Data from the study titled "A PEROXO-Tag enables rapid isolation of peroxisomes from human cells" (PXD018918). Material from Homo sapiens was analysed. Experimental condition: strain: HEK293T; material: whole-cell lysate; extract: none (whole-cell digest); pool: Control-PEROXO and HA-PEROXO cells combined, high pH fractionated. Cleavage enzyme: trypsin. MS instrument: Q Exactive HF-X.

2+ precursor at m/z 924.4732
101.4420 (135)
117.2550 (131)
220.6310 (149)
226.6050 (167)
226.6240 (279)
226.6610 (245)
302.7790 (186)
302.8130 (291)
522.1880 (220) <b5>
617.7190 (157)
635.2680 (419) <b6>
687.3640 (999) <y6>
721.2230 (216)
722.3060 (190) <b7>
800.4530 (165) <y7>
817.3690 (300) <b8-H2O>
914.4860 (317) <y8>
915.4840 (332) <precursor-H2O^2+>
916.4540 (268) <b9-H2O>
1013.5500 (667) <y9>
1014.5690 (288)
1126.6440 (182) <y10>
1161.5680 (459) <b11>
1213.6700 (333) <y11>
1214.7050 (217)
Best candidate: C[Methylthio]PFGALSIVNLPSNLEK
Match probability: 90%
Chemical formula: C82H134N20O24S2; Precursor error: -0.2 ppm; Explained intensity: 66%; Bond coverage: 7 of 16; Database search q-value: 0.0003; Protein match: ATP-binding cassette sub-family E member 1 (ABCE1, P61221); Organism: Homo sapiens; Order not fixed by the main ion series: C1-A5, P12-K17